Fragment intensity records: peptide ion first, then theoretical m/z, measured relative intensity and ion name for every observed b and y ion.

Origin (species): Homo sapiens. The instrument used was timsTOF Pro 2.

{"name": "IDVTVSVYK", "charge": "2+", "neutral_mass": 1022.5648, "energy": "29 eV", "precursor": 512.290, "masses": [310.176, 328.187, 409.245, 496.277, 595.345, 696.393, 714.403, 795.461, 910.488], "heights": [400, 405, 285, 235, 626, 746, 203, 999, 819], "label": ["y2", "b3", "y3", "y4", "y5", "y6", "b7", "y7", "y8"]}

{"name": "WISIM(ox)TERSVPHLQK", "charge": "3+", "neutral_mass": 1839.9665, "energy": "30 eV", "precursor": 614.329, "masses": [300.171, 525.314, 622.367, 671.351, 727.893, 771.409, 808.468, 827.951, 1033.514], "heights": [330, 903, 608, 513, 104, 999, 200, 504, 478], "label": ["b2", "y4", "y5", "y11^2+", "y12^2+", "y13^2+", "y7", "y14^2+", "b8"]}

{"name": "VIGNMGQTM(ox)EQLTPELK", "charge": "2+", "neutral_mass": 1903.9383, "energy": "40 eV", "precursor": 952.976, "masses": [270.181, 486.292, 515.265, 587.340, 700.345, 700.424, 948.428, 957.525, 1104.561, 1205.529, 1205.608, 1333.667, 1390.688, 1419.661], "heights": [252, 717, 928, 504, 484, 424, 282, 404, 555, 232, 373, 525, 484, 999], "label": ["b3", "y4", "b5", "y5", "b7", "y6", "b9", "y8", "y9", "b11", "y10", "y11", "y12", "b13"]}

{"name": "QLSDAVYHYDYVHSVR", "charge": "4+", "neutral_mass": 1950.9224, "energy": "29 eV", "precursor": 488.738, "masses": [274.187, 299.177, 361.219, 380.709, 498.278, 519.754, 588.283, 597.347, 669.815, 678.299, 719.349, 727.833, 754.868, 760.410, 812.381, 875.437, 1038.500], "heights": [494, 726, 587, 556, 999, 330, 711, 793, 546, 345, 237, 293, 278, 536, 309, 371, 679], "label": ["y2", "y5^2+", "y3", "y6^2+", "y4", "y8^2+", "y9^2+", "y5", "y10^2+", "b11^2+", "y11^2+", "b12^2+", "y12^2+", "y6", "y13^2+", "y7", "y8"]}

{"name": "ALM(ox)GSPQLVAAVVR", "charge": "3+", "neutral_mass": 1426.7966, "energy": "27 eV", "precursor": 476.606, "masses": [274.187, 332.164, 373.256, 389.185, 428.274, 444.293, 476.217, 476.801, 515.330, 573.270, 614.398, 701.329, 727.482, 814.413, 855.541, 913.481, 952.594], "heights": [158, 356, 695, 403, 310, 602, 736, 614, 999, 146, 946, 771, 999, 538, 245, 345, 58], "label": ["y2", "b3", "y3", "b4", "y8^2+", "y4", "b5", "y9^2+", "y5", "b6", "y6", "b7", "y7", "b8", "y8", "b9", "y9"]}

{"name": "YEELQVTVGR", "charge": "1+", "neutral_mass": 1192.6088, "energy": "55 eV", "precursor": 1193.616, "masses": [422.156, 535.240, 659.383, 663.298, 762.367, 901.510], "heights": [714, 336, 438, 999, 459, 275], "label": ["b3", "b4", "y6", "b5", "b6", "y8"]}

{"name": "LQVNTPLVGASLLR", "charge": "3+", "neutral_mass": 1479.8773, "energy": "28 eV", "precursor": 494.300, "masses": [288.203, 358.227, 401.287, 455.261, 488.319, 513.819, 556.309, 559.356, 616.378, 620.375, 653.362, 715.446, 766.446, 828.530, 925.583, 1026.631], "heights": [303, 234, 531, 393, 393, 482, 193, 675, 999, 227, 90, 593, 379, 220, 344, 400], "label": ["y2", "y7^2+", "y3", "b4", "y4", "y10^2+", "b5", "y5", "y6", "y12^2+", "b6", "y7", "b7", "y8", "y9", "y10"]}

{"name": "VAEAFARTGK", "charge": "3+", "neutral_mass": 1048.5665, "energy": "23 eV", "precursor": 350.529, "masses": [204.134, 266.664, 340.198, 375.716, 461.283, 475.756, 532.320, 589.298, 679.389, 750.426, 879.468], "heights": [146, 407, 815, 445, 248, 363, 598, 235, 687, 999, 159], "label": ["y2", "y5^2+", "y6^2+", "y7^2+", "y4", "y9^2+", "y5", "b6", "y6", "y7", "y8"]}

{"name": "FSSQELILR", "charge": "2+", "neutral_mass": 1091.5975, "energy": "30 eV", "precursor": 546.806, "masses": [288.203, 401.287, 450.198, 514.371, 643.414, 692.325, 771.472, 858.504, 945.536], "heights": [238, 304, 243, 457, 457, 433, 342, 999, 557], "label": ["y2", "y3", "b4", "y4", "y5", "b6", "y6", "y7", "y8"]}

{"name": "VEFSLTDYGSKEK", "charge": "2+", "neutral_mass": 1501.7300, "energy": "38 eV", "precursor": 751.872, "masses": [276.155, 376.187, 404.250, 463.219, 491.282, 548.304, 576.303, 677.350, 711.367, 792.377, 826.394, 927.442, 1012.462, 1040.526, 1127.558, 1274.626, 1403.669], "heights": [703, 732, 478, 830, 830, 591, 900, 661, 929, 915, 859, 324, 999, 957, 563, 788, 718], "label": ["y2", "b3", "y3", "b4", "y4", "y5", "b5", "b6", "y6", "b7", "y7", "y8", "b9", "y9", "y10", "y11", "y12"]}

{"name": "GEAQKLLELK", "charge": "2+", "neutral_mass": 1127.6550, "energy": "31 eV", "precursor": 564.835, "masses": [386.167, 502.324, 514.262, 615.408, 627.346, 740.430, 869.473, 982.557], "heights": [265, 54, 519, 464, 875, 421, 999, 281], "label": ["b4", "y4", "b5", "y5", "b6", "b7", "b8", "b9"]}

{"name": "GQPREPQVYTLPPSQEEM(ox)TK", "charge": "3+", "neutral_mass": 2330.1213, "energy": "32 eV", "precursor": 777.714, "masses": [434.689, 439.241, 446.735, 524.238, 528.267, 531.742, 568.284, 578.791, 588.284, 635.333, 653.281, 683.859, 793.395, 892.464, 965.424, 1055.527, 1062.477, 1073.528, 1156.575, 1175.561, 1269.659, 1276.609, 1439.672], "heights": [481, 299, 688, 138, 222, 999, 190, 336, 243, 356, 186, 421, 109, 243, 247, 230, 874, 239, 117, 190, 287, 57, 186], "label": ["y7^2+", "b4", "b8^2+", "y4", "b9^2+", "y9^2+", "b5", "b10^2+", "y10^2+", "b11^2+", "y5", "b12^2+", "b7", "b8", "y8", "b9", "y9", "y18^2+", "b10", "y10", "b11", "y11", "y12"]}